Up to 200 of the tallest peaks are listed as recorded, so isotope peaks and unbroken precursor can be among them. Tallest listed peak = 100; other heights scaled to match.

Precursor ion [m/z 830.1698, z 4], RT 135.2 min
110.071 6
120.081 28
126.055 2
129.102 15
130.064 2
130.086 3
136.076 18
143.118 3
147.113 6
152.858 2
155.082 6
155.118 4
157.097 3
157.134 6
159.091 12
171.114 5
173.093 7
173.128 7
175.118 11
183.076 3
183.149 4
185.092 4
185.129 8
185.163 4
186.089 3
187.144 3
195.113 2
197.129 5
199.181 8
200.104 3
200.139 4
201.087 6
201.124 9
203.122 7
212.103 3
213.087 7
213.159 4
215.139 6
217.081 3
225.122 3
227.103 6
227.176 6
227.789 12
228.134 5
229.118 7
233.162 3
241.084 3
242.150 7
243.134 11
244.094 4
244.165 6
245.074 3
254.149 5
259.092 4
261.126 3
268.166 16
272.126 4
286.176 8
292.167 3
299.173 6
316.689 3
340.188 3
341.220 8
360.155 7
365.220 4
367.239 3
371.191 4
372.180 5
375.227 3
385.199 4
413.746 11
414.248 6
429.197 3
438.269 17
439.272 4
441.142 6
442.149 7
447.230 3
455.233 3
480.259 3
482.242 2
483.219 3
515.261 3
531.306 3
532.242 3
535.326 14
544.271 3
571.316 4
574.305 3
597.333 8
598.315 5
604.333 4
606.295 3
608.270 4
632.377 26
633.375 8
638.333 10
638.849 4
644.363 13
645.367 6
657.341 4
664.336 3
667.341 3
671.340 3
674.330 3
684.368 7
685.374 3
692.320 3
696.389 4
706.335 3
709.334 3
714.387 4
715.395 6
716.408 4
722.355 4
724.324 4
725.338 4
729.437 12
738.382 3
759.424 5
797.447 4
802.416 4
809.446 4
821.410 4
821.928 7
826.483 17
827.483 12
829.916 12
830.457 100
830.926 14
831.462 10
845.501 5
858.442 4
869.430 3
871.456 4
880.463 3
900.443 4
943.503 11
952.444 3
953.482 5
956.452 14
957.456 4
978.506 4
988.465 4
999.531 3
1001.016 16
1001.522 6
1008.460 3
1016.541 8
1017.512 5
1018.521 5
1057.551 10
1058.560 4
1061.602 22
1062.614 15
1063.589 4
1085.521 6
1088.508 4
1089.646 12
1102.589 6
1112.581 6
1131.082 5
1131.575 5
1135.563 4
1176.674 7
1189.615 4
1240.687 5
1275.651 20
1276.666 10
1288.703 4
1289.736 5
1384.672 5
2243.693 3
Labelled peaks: 147.113: y1; 244.165: y2; 341.220: y3; 171.114: y3++; 438.269: y4; 535.326: y5; 268.166: y5++; 632.377: y6; 316.689: y6++; 729.437: y7; 365.220: y7++; 826.483: y8; 413.746: y8++; 129.102: y1-H2O; 130.086: y1-NH3; 714.387: b7-H2O; 203.122: a2; 272.126: int. GVD; 292.167: int. PPP; 447.230: int. MTTL; 414.248: y8++ iso1; 439.272: y4 iso1; 633.375: y6 iso1; 827.483: y8 iso1
Sequence: VMTTLSVLLGVDLGSMDEEEEAATPPPPPPPK
Confidence: high
Mods: none
Chemical formula: C146H237N33O50S2
Calculated monoisotopic mass: 3316.6458 Da
Matched intensity: 19%
Backbone bonds with an ion: 8 of 31
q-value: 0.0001
Stretches of unproven order: V1-T24

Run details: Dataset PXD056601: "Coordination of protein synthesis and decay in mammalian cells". The biological source of the sample is Mus musculus. Protein cleavage by trypsin. Note that the data were acquired on Orbitrap Exploris 480 with HCD fragmentation.